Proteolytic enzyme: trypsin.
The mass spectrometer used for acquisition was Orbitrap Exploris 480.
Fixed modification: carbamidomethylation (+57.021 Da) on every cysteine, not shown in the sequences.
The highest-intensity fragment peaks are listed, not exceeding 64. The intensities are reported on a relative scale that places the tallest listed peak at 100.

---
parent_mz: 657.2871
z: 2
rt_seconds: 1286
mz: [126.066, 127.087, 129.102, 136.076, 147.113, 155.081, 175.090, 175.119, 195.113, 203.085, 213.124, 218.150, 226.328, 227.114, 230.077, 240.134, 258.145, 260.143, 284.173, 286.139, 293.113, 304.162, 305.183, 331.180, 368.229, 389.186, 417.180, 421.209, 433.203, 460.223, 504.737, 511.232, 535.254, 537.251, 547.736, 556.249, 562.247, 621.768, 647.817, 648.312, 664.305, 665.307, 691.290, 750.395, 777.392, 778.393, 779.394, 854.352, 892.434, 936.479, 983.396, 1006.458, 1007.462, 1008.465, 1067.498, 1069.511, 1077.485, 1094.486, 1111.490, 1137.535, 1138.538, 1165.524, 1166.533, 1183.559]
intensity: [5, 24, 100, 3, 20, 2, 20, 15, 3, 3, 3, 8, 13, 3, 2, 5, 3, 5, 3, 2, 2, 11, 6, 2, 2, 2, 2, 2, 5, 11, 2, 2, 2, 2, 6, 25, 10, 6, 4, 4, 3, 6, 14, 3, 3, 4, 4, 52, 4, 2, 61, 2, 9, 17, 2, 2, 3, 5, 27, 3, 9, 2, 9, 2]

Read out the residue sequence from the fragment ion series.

At charge 2+, a precursor m/z of 657.2871 gives a neutral mass of 1312.560 Da.

From a start of water plus a proton (19.018), the y ions read from the C-terminal end:
y1 175.119: +156.101 = R
y2 304.162: +129.043 = E
y3 433.203: +129.041 = E
y4 562.247: +129.044 = E
y5 691.290: +129.043 = E
y6 854.352: +163.062 = Y
y7 983.396: +129.044 = E
y8 1111.490: +128.094 = K
Subtract the last y ion from the whole peptide (MH+): 202.08 = a gap that fits A + M, or D + S, or T + T (order open)

Series: b; read from: N-terminus; start: a proton (1.007):
b2 203.085: +202.078 = a gap that fits A + M, or D + S, or T + T (order open)
b3 331.180: +128.095 = K
b4 460.223: +129.043 = E

Putting the steps together: [202.078]KEYEEEER. This is not a full sequence.

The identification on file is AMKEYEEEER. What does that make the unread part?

Gap 202.078 -> AM (202.078)
Whole peptide: calculated 1312.561 Da, measured 1312.560.

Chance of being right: 99%
Annotated peaks: 175.119 (y1 +R) | 304.162 (y2 +E) | 433.203 (y3 +E) | 562.247 (y4 +E) | 691.290 (y5 +E) | 854.352 (y6 +Y) | 983.396 (y7 +E) | 1111.490 (y8 +K) | 556.249 (y8++) | 621.768 (y9++ +M) | 203.085 (b2 +AM) | 331.180 (b3 +K) | 460.223 (b4 +E) | 547.736 (y8-NH3++) | 175.090 (a2) | 240.134 (int(KE-H2O)) | 258.145 (int(KE)) | 260.143 (int(MK)) | 293.113 (int(EY)) | 389.186 (int(MKE)) | 421.209 (int(KEY)) | 136.076 (Y immonium)
Further peaks fit a co-eluting peptide: SREYQLNDSAK, charge 2, m/z 655.82; its peaks: 147.113 (y1) | 218.150 (y2) | 305.183 (y3) | 664.305 (b5) | 777.392 (b6) | 1006.458 (b8) | 1067.498 (y9)